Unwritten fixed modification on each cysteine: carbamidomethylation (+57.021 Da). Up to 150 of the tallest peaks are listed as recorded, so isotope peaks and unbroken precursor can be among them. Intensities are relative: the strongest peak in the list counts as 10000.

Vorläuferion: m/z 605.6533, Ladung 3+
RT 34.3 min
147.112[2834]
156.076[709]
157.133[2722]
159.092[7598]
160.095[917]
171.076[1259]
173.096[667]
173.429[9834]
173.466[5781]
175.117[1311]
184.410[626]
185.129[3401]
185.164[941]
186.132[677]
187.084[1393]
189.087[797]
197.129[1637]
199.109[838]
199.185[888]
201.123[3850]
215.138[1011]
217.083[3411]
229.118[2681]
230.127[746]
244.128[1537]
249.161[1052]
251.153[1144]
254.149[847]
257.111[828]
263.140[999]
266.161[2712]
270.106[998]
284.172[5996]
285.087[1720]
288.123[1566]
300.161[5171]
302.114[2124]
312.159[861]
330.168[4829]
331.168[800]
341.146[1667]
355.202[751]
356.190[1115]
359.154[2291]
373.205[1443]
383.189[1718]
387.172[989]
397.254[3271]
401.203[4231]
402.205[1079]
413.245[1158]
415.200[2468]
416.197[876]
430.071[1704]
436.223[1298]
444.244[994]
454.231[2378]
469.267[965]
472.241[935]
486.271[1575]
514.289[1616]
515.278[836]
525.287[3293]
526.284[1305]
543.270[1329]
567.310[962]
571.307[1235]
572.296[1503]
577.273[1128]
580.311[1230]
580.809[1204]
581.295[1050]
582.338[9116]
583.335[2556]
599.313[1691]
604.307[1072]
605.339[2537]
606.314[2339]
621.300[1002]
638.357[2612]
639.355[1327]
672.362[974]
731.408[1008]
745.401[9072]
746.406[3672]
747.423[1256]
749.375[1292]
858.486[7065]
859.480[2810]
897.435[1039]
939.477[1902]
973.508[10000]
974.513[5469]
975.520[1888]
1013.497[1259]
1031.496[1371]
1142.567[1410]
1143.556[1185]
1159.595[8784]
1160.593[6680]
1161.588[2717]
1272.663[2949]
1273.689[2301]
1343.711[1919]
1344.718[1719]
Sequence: AATDIALWDLYGQLHK
Posterior probability: 0.99
Modified residues: none; Mass error: +1.0 ppm; Backbone bonds with an ion: 12 of 15; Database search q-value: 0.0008; Protein match: Dipeptide epimerase (catB, D5RB80); Order not fixed by the main ion series: A1-T3, G12-Q13
Annotated peaks: y8 at 973.508, y5 at 582.338, y6 at 745.401, y9 at 1159.595, immonium W at 159.092, y7 at 858.486, y9 isotope at 1160.593, y2 at 284.172, y8 isotope at 974.513, TDI internal at 330.168, ATDI internal at 401.203, DI-CO internal at 201.123, y6 isotope at 746.406, TD internal at 217.083, IA internal at 185.129, y3 at 397.254, y10 at 1272.663, y1 at 147.112, IA-CO internal at 157.133, y9 2nd isotope at 1161.588, y2-H2O at 266.161, DI internal at 229.118, b7-H2O at 638.357, LWD internal at 415.200, b5-H2O at 454.231, b4 at 359.154, WD internal at 302.114, y11 at 1343.711, y8 2nd isotope at 975.520, y11 isotope at 1344.718, b4-H2O at 341.146, b3 at 244.128, y6++ at 373.205, y9-NH3 at 1142.567, b6 at 543.270, b7-H2O isotope at 639.355, ATDI internal isotope at 402.205, a5 at 444.244, y11++ at 672.362, b5 at 472.241, immonium W isotope at 160.095, TDI internal isotope at 331.168, TD-CO internal at 189.087, IA internal isotope at 186.132

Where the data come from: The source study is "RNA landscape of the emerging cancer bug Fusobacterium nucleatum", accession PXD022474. In terms of species, the sample is from Fusobacterium nucleatum subsp. nucleatum ATCC 23726. Conditions of this sample: strain: ATCC 23726. The proteins were cleaved with trypsin. Fragmentation was carried out by HCD, with Orbitrap Fusion as the instrument.